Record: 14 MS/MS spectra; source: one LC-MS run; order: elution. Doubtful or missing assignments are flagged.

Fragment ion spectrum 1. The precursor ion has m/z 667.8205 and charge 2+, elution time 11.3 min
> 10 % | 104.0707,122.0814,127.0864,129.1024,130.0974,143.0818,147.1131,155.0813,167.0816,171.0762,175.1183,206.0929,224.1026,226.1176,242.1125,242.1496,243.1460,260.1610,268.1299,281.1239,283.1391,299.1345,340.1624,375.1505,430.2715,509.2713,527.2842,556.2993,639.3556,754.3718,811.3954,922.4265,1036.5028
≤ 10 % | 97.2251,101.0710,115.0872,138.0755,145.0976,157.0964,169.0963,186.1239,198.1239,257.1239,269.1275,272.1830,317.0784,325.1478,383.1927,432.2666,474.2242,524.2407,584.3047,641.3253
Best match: GPSGPQGP[Oxidation]GGPP[Oxidation]GP[Oxidation]K
P(correct): 70%
Peak labels: {"101.0710": "imm Q", "127.0864": "a2", "129.1024": "y1-H2O", "143.0818": "int GP[Oxidation]-CO", "147.1131": "y1", "155.0813": "b2", "171.0762": "int GP[Oxidation]", "198.1239": "int PQ-CO", "224.1026": "b3-H2O", "226.1176": "int PQ", "242.1125": "b3", "242.1496": "y2-H2O", "260.1610": "y2", "268.1299": "int GPP[Oxidation]", "281.1239": "b4-H2O", "283.1391": "int GPQ", "299.1345": "b4", "325.1478": "int P[Oxidation]GGP", "340.1624": "int GPQG", "524.2407": "b6", "527.2842": "y5", "584.3047": "y6", "641.3253": "y7", "754.3718": "y8", "811.3954": "y9", "922.4265": "y10-NH3", "1036.5028": "y11"}

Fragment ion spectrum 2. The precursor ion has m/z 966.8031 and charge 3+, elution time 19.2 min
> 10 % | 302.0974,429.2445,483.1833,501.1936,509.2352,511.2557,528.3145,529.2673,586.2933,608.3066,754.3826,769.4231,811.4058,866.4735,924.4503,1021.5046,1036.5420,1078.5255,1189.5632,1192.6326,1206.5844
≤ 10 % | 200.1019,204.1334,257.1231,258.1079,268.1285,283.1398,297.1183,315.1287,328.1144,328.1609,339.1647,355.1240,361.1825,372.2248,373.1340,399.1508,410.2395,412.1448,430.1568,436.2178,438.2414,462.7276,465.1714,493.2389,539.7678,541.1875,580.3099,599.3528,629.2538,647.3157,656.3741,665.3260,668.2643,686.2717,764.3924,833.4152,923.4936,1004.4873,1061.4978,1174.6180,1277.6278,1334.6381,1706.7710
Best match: no reliable match

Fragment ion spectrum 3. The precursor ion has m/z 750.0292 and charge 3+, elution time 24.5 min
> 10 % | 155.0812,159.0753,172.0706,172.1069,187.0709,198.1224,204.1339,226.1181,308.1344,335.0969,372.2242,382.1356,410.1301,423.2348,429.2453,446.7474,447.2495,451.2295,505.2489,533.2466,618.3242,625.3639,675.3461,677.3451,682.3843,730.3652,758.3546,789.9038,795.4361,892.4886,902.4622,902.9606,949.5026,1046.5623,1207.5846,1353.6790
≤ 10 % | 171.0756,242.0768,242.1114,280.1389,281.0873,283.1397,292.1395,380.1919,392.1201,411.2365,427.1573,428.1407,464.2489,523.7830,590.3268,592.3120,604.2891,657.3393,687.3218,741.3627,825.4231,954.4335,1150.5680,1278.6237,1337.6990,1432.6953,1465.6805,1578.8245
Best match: GENGSPGAPGAP[Oxidation]GHPGPP[Oxidation]GPVGPAGK
P(correct): 70%
Peak labels: {"155.0812": "int PG", "159.0753": "a2", "171.0756": "int P[Oxidation]G", "172.0706": "int NG", "187.0709": "b2", "204.1339": "y2", "226.1181": "int PGA", "242.1114": "int GSP", "283.1397": "int GAPG", "292.1395": "int GHP", "308.1344": "int P[Oxidation]GH", "372.2242": "y4", "380.1919": "int PGAPG", "427.1573": "b5-H2O", "428.1407": "b5-NH3", "429.2453": "y5", "446.7474": "y10++", "447.2495": "y10++ isotope", "451.2295": "int PGAPGA", "464.2489": "int PP[Oxidation]GPV", "523.7830": "y12++", "533.2466": "int PGAP[Oxidation]GH", "592.3120": "y13++", "625.3639": "y7", "677.3451": "y15++", "682.3843": "y8", "789.9038": "y18++", "795.4361": "y9", "825.4231": "y19++", "892.4886": "y10", "902.4622": "y21++", "902.9606": "y21++ isotope", "949.5026": "y11", "1046.5623": "y12", "1353.6790": "y15"}

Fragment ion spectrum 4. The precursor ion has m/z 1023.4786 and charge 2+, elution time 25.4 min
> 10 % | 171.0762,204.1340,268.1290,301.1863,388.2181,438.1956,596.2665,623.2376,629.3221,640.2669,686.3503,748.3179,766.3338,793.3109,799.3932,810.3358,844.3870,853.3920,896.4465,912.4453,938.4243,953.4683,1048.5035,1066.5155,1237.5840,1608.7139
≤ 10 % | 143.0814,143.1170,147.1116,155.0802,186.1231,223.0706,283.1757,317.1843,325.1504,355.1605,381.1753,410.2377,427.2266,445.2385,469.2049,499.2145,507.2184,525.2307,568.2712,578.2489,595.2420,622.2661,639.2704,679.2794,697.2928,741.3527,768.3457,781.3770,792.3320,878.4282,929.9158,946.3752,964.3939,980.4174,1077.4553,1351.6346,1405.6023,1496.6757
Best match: GLP[Oxidation]GPP[Oxidation]GSNGNP[Oxidation]GPP[Oxidation]GPSGSPGK
P(correct): 70%
Peak labels: {"143.0814": "int P[Oxidation]G-CO", "143.1170": "a2", "147.1116": "y1", "155.0802": "int GP", "171.0762": "int P[Oxidation]G", "186.1231": "y2-H2O", "204.1340": "y2", "268.1290": "int P[Oxidation]GP", "283.1757": "y3-H2O", "301.1863": "y3", "325.1504": "int GPP[Oxidation]G", "355.1605": "int PP[Oxidation]GS", "381.1753": "int P[Oxidation]GPP[Oxidation]", "388.2181": "y4", "427.2266": "y5-H2O", "438.1956": "int P[Oxidation]GPP[Oxidation]G", "445.2385": "y5", "469.2049": "int PP[Oxidation]GSN", "499.2145": "int P[Oxidation]GPSGS", "525.2307": "int P[Oxidation]GPP[Oxidation]GS", "629.3221": "y7", "686.3503": "y8", "781.3770": "y9-H2O", "799.3932": "y9", "844.3870": "y19-H2O++", "853.3920": "y19++", "878.4282": "y10-H2O", "896.4465": "y10", "929.9158": "y21-NH3++", "938.4243": "y21++", "953.4683": "y11", "1048.5035": "y12-H2O", "1066.5155": "y12", "1237.5840": "y14", "1496.6757": "b17-H2O", "1608.7139": "y18"}

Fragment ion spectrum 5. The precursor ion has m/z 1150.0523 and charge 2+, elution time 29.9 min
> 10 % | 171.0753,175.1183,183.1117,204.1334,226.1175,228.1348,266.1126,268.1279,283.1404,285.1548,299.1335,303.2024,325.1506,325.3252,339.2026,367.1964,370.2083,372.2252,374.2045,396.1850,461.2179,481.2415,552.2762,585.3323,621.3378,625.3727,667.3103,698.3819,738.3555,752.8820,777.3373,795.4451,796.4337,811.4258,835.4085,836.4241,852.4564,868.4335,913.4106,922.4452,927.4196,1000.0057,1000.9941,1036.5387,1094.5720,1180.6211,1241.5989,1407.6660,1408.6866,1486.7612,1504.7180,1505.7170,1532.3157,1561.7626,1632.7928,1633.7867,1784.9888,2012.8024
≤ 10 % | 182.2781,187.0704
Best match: GEGGPP[Oxidation]GVAGPP[Oxidation]GGSGP[Oxidation]AGPP[Oxidation]GPQGVK
P(correct): 35%
Peak labels: {"187.0704": "b2", "226.1175": "int AGP", "228.1348": "int GVA", "268.1279": "int GPP[Oxidation]", "283.1404": "int GPQ", "285.1548": "int QGV", "299.1335": "int GP[Oxidation]AG", "303.2024": "y3", "325.1506": "int GGPP[Oxidation]", "367.1964": "int PP[Oxidation]GV", "396.1850": "int P[Oxidation]GPQ", "552.2762": "int P[Oxidation]GPQGV", "585.3323": "y6", "667.3103": "b8", "698.3819": "y7", "738.3555": "b9", "752.8820": "y17++", "777.3373": "b10-H2O", "795.4451": "y8", "852.4564": "y9", "1000.0057": "y23++", "1036.5387": "y11", "1407.6660": "y16", "1504.7180": "y17", "1505.7170": "y17 isotope", "1561.7626": "y18", "1632.7928": "y19", "1633.7867": "y19 isotope"}

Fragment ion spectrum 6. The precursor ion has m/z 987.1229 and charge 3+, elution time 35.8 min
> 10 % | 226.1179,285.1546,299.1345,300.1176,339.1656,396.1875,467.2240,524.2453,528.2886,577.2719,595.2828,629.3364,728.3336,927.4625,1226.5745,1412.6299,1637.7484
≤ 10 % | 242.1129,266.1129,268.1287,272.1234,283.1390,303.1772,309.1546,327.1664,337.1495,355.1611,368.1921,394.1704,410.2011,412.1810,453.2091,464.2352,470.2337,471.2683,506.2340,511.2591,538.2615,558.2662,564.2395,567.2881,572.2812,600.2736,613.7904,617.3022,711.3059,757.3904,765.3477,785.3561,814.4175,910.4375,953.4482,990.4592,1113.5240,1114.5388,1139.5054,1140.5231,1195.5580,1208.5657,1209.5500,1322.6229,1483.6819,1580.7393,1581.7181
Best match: GPP[Oxidation]GAAGAP[Oxidation]GPQGFQGPAGEP[Oxidation]GEP[Oxidation]GQTGPAGAR
P(correct): 70%
Peak labels: {"226.1179": "int PQ", "242.1129": "int P[Oxidation]GA", "268.1287": "b3", "283.1390": "int GPQ", "299.1345": "int P[Oxidation]GQ", "300.1176": "int GEP[Oxidation]", "303.1772": "y3", "327.1664": "int TGPA", "339.1656": "int PP[Oxidation]GA", "355.1611": "int PAGE", "368.1921": "a5", "396.1875": "b5", "410.2011": "int PP[Oxidation]GAA", "453.2091": "int P[Oxidation]GPQG", "464.2352": "y10++", "467.2240": "b6", "471.2683": "y5", "506.2340": "b7-H2O", "511.2591": "y6-NH3", "524.2453": "b7", "528.2886": "y6", "558.2662": "int PQGFQ", "567.2881": "a8", "577.2719": "b8-H2O", "595.2828": "b8", "600.2736": "int P[Oxidation]GPQGF", "613.7904": "y13++", "629.3364": "y7", "757.3904": "y8", "765.3477": "b10", "814.4175": "y9", "910.4375": "y10-NH3", "927.4625": "y10", "990.4592": "b12", "1113.5240": "y12", "1208.5657": "y13-H2O", "1209.5500": "y13-NH3", "1226.5745": "y13", "1412.6299": "y15", "1483.6819": "y16", "1580.7393": "y17", "1637.7484": "y18"}

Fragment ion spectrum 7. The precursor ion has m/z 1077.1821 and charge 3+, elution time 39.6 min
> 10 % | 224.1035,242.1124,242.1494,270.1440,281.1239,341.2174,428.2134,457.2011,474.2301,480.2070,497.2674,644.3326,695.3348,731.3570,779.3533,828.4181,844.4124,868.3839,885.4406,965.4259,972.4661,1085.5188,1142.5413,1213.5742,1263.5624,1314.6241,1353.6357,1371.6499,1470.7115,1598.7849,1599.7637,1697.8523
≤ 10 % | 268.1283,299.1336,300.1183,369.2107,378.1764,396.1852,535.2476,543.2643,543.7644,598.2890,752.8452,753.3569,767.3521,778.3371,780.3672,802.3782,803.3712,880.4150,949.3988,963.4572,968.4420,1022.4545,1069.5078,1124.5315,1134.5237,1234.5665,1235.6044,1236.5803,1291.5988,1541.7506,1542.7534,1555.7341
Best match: GPSGPP[Oxidation]GPDGNKGEP[Oxidation]GVVGAVGTAGP[Oxidation]SGPSGLP[Oxidation]GER
P(correct): 65%
Peak labels: {"224.1035": "b3-H2O", "242.1124": "b3", "268.1283": "int GPP[Oxidation]", "270.1440": "int P[Oxidation]GV", "281.1239": "b4-H2O", "299.1336": "b4", "300.1183": "int GEP[Oxidation]", "369.2107": "int P[Oxidation]GVV", "378.1764": "b5-H2O", "396.1852": "b5", "428.2134": "int KGEP[Oxidation]", "457.2011": "y4-NH3", "474.2301": "y4", "480.2070": "int PP[Oxidation]GPD", "497.2674": "int P[Oxidation]GVVGA", "543.2643": "y11++", "543.7644": "y11++ isotope", "598.2890": "y13-H2O++", "644.3326": "y6", "731.3570": "y7", "778.3371": "b9", "828.4181": "y8", "880.4150": "b20++", "885.4406": "y9", "949.3988": "b11", "972.4661": "y10", "1085.5188": "y11", "1124.5315": "y12-H2O", "1134.5237": "b13", "1142.5413": "y12", "1213.5742": "y13", "1263.5624": "b14", "1314.6241": "y14", "1353.6357": "y15-H2O", "1371.6499": "y15", "1470.7115": "y16", "1541.7506": "y17", "1542.7534": "y17 isotope", "1598.7849": "y18", "1697.8523": "y19"}

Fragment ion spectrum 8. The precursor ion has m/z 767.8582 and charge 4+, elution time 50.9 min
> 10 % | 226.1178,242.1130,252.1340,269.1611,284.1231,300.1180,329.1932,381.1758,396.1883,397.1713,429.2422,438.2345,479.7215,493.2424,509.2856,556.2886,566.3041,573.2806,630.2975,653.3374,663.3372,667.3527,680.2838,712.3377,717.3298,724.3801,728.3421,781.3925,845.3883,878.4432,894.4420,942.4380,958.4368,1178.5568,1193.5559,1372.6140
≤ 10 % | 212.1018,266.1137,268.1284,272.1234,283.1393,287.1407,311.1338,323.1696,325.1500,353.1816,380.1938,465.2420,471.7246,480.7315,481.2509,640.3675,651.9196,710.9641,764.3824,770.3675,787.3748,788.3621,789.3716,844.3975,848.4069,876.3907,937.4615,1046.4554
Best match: GLP[Oxidation]GPPGAP[Oxidation]GPQGFQGPPGEPGEP[Oxidation]GASGP[Oxidation]MGPR
P(correct): 30%
Peak labels: {"226.1178": "int PGA", "242.1130": "int GAP[Oxidation]", "252.1340": "int GPP", "266.1137": "int PGE-H2O", "268.1284": "int P[Oxidation]GP", "283.1393": "int GPQ", "284.1231": "int PGE", "287.1407": "y5++", "300.1180": "int GEP[Oxidation]", "323.1696": "b4-H2O", "329.1932": "y3", "380.1938": "int QGPP", "381.1758": "int PPGE", "396.1883": "int P[Oxidation]GPQ", "397.1713": "int PGEP[Oxidation]", "438.2345": "b5", "479.7215": "y10++", "573.2806": "y5", "630.2975": "y6", "663.3372": "b8", "717.3298": "y7", "770.3675": "y8-H2O", "788.3621": "y8", "845.3883": "y9", "958.4368": "y10"}

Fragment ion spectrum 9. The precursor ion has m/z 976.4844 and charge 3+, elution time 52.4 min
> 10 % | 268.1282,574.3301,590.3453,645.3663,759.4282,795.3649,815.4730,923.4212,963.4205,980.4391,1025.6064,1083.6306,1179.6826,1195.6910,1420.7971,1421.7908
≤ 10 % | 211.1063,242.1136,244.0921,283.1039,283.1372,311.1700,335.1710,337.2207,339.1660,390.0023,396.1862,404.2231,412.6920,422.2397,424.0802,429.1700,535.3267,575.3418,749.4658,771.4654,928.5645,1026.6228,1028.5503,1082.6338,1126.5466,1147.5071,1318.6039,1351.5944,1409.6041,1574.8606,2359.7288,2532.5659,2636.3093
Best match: GDAGQP[Oxidation]GEKGSPGAQGPP[Oxidation]GAPGPLGIAGITGAR
P(correct): 15%
Other possibilities: GDAGQPGEKGSP[Oxidation]GAQGPP[Oxidation]GAPGPLGIAGITGAR 15%
The peaks do not settle the modification site.
Peak labels, assuming the first: {"211.1063": "int PP[Oxidation]", "242.1136": "int QP[Oxidation]", "244.0921": "b3", "268.1282": "int GPP[Oxidation]", "283.1039": "b4-H2O", "283.1372": "int QGP", "339.1660": "int PP[Oxidation]GA", "396.1862": "int QGPP[Oxidation]", "404.2231": "y4", "422.2397": "int PGPLG", "429.1700": "b5", "535.3267": "int PGPLGI", "574.3301": "y6", "590.3453": "y13++", "645.3663": "y7", "759.4282": "y17++", "815.4730": "y9", "923.4212": "b21++", "928.5645": "y10", "1025.6064": "y11", "1082.6338": "y12", "1179.6826": "y13", "1420.7971": "y16", "1421.7908": "y16 isotope", "1574.8606": "y18"}

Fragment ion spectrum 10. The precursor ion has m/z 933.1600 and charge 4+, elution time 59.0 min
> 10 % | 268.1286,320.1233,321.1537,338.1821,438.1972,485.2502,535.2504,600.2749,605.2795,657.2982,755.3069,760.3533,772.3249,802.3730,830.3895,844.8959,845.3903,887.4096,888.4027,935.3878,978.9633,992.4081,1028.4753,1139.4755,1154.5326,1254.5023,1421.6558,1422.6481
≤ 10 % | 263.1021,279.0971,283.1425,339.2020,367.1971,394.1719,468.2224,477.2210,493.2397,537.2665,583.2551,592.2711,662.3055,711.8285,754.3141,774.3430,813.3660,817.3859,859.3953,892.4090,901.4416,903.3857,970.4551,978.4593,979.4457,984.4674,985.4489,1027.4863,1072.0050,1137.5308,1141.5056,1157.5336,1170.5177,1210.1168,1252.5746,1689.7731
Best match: GPQGHQGPAGPP[Oxidation]GPP[Oxidation]GPP[Oxidation]GP[Oxidation]PGVSGGGYDFGYDGDFYR
P(correct): 30%
Other possibilities: GPQGHQGPAGPP[Oxidation]GPP[Oxidation]GP[Oxidation]PGPP[Oxidation]GVSGGGYDFGYDGDFYR 30%; GPQGHQGPAGPP[Oxidation]GPP[Oxidation]GP[Oxidation]P[Oxidation]GPPGVSGGGYDFGYDGDFYR 5%; GPQGHQGPAGPP[Oxidation]GPP[Oxidation]GPPGP[Oxidation]P[Oxidation]GVSGGGYDFGYDGDFYR 5%
The peaks do not settle the modification site.
Peak labels, assuming the first: {"263.1021": "int DF", "268.1286": "int GPP[Oxidation]", "279.0971": "int YD", "283.1425": "b3", "320.1233": "int DFG", "321.1537": "y2-NH3", "338.1821": "y2", "367.1971": "int P[Oxidation]PGV", "438.1972": "int P[Oxidation]GPP[Oxidation]G", "468.2224": "y3-NH3", "477.2210": "b5", "485.2502": "y3", "493.2397": "int PAGPP[Oxidation]G", "535.2504": "int PP[Oxidation]GPP[Oxidation]G", "537.2665": "int P[Oxidation]GP[Oxidation]PGV", "583.2551": "y4-NH3", "600.2749": "y4", "605.2795": "b6", "657.2982": "y5", "662.3055": "b7", "754.3141": "y6-H2O", "755.3069": "y6-NH3", "772.3249": "y6", "813.3660": "b9-NH3", "830.3895": "b9", "844.8959": "b19++", "845.3903": "b19++ isotope", "887.4096": "b10", "892.4090": "b20-H2O++", "935.3878": "y7", "978.4593": "b22++", "978.9633": "b22++ isotope", "984.4674": "b11", "992.4081": "y8", "1139.4755": "y9", "1154.5326": "b13", "1254.5023": "y10", "1421.6558": "b16", "1422.6481": "b16 isotope"}

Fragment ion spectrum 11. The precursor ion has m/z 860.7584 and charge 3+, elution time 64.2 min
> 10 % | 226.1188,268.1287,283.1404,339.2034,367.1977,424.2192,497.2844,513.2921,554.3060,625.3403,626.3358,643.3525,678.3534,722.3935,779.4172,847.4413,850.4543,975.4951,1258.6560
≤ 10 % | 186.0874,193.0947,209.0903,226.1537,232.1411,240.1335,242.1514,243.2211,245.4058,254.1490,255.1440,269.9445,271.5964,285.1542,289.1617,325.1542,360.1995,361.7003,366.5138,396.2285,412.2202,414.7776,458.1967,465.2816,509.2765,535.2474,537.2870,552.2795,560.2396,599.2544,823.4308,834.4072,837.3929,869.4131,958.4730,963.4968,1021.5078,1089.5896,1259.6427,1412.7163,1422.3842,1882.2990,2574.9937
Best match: GQP[Oxidation]GPVGPQGYNGPP[Oxidation]GLQGFP[Oxidation]GLQGR
P(correct): 30%
Other possibilities: GQPGP[Oxidation]VGPQGYNGPP[Oxidation]GLQGFP[Oxidation]GLQGR 5%
The peaks do not settle the modification site.
Peak labels, assuming the first: {"186.0874": "b2", "226.1188": "int PQ", "232.1411": "y2", "242.1514": "int LQ", "254.1490": "int GPV", "268.1287": "int P[Oxidation]GP", "283.1404": "int GPQ", "360.1995": "y3", "367.1977": "int P[Oxidation]GPV", "412.2202": "int P[Oxidation]GLQ", "424.2192": "y8++", "535.2474": "b6-NH3", "552.2795": "b6", "626.3358": "y6-NH3", "643.3525": "y6", "678.3534": "y13++", "834.4072": "b9", "847.4413": "y8", "958.4730": "y9-NH3", "975.4951": "y9", "1258.6560": "y12", "1412.7163": "y14"}

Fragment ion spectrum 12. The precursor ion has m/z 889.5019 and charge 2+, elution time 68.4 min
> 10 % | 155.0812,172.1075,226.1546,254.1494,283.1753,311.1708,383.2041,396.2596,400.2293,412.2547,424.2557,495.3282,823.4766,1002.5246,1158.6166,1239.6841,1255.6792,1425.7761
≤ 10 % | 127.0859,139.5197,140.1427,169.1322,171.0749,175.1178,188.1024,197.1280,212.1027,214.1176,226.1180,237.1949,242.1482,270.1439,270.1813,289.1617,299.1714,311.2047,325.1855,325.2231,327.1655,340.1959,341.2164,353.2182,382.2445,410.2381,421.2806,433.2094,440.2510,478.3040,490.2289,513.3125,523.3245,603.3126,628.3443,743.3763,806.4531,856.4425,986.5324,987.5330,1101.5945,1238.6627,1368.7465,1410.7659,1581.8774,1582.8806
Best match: unknown

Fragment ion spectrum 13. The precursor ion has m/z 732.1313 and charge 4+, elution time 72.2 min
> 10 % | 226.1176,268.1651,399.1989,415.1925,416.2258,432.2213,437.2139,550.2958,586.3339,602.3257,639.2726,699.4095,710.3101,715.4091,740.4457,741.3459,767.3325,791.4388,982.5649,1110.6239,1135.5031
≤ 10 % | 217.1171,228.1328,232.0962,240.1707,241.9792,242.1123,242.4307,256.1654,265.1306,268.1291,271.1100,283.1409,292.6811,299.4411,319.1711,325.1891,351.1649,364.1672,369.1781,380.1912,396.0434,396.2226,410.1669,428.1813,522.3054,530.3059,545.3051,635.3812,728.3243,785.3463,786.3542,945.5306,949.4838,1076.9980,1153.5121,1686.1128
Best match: GPSGEAGTAGPP[Oxidation]GTPGPQGLLGAPGILGLP[Oxidation]GSR
P(correct): 35%
Peak labels: {"226.1176": "int PQ", "242.1123": "b3", "268.1291": "int GPP[Oxidation]", "268.1651": "int PGI", "283.1409": "int GPQ", "319.1711": "y3", "369.1781": "int PP[Oxidation]GT", "380.1912": "int PGPQ", "396.2226": "int PQGL", "410.1669": "b5-H2O", "415.1925": "y4-NH3", "428.1813": "b5", "432.2213": "y4", "437.2139": "int PGPQG", "545.3051": "y5", "550.2958": "int PGPQGL", "602.3257": "y6", "639.2726": "b8-H2O", "710.3101": "b9-H2O", "715.4091": "y7", "728.3243": "b9", "767.3325": "b10-H2O", "785.3463": "b10", "982.5649": "y10", "1110.6239": "y12", "1135.5031": "b14-H2O", "1153.5121": "b14"}

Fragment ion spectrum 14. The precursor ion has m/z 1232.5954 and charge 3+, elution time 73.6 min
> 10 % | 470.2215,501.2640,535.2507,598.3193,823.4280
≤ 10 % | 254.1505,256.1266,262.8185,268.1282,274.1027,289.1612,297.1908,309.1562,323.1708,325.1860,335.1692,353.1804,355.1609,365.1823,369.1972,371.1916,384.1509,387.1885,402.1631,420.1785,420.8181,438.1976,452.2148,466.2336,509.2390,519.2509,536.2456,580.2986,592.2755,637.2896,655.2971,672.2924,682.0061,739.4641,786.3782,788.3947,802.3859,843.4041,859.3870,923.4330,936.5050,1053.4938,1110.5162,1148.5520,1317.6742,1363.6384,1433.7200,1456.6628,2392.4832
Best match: TGDAGPVGPP[Oxidation]GP[Oxidation]P[Oxidation]GPPGPPGPPSAGFDFSFLPQPPQEK
P(correct): 10%
Other possibilities: TGDAGPVGP[Oxidation]P[Oxidation]GPP[Oxidation]GPPGPPGPPSAGFDFSFLPQPPQEK 10%; TGDAGPVGPP[Oxidation]GP[Oxidation]PGPP[Oxidation]GPPGPPSAGFDFSFLPQPPQEK 10%; TGDAGPVGP[Oxidation]P[Oxidation]GPPGPP[Oxidation]GPPGPPSAGFDFSFLPQPPQEK 10%
The peaks do not settle the modification site.
Peak labels, assuming the first: {"254.1505": "int GPV", "256.1266": "int PSA", "268.1282": "int GPP[Oxidation]", "274.1027": "b3", "309.1562": "int GPPG", "323.1708": "int PQP", "325.1860": "int AGPV", "353.1804": "int PPSA", "355.1609": "int PQE", "365.1823": "int P[Oxidation]GPP", "384.1509": "b5-H2O", "387.1885": "y3-NH3", "402.1631": "b5", "452.2148": "int PPQE", "501.2640": "y4", "519.2509": "int P[Oxidation]GPPGP", "535.2507": "int P[Oxidation]P[Oxidation]GPPG", "580.2986": "y5-H2O", "598.3193": "y5", "637.2896": "b8-H2O", "655.2971": "b8", "823.4280": "y7", "936.5050": "y8", "1317.6742": "y11", "1456.6628": "b17"}

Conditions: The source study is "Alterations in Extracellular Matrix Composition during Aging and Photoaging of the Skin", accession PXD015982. Derived from Homo sapiens. Sample details: material: skin, forearm (sun-exposed); extract: insoluble ECM fraction (CNBr digest). The protease here was trypsin. Recorded with HCD fragmentation (instrument: LTQ Orbitrap Velos).